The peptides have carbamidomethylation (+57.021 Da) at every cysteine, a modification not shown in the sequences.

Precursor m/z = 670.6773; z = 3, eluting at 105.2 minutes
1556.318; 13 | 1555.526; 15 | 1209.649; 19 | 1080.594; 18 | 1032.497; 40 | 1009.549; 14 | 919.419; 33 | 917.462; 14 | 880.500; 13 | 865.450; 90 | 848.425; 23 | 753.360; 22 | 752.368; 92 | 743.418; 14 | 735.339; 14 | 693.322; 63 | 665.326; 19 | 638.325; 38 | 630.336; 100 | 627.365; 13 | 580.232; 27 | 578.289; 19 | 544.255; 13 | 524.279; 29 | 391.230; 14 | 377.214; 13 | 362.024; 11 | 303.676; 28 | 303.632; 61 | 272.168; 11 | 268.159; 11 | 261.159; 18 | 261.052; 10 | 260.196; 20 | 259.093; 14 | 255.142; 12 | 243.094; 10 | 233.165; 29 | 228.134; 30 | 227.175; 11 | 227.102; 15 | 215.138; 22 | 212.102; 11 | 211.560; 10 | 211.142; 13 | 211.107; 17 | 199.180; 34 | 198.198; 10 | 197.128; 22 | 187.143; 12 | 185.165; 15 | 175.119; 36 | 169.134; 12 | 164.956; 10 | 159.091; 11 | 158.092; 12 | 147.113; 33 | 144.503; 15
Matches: {"DPTEHIPEIILNNFTTR": "confident, 99%"}
Modifications: none
Formula: C89H140N24O29
Mass error: -5.8 ppm
Intensity explained: 40%
Backbone bonds with an ion: 10 of 16
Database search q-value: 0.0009
Protein's organism: Homo sapiens
Order taken from the database: D1-H5, P7-E8
Fragment ions: 158.092 is y1-17; 175.119 is y1; 377.214 is y3; 524.279 is y4; 578.289 is PTEHI internal; 580.232 is b5; 638.325 is y5; 665.326 is a6; 693.322 is b6; 735.339 is y6-17; 752.368 is y6; 848.425 is y7-17; 865.450 is y7; 919.419 is b8; 1032.497 is b9

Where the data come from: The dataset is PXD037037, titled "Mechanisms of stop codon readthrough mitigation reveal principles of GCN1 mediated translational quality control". Species listed for the study: Caenorhabditis elegans and Homo sapiens. Digestion protease: trypsin. Peptides were fragmented with HCD and the spectra were recorded on Q Exactive HF.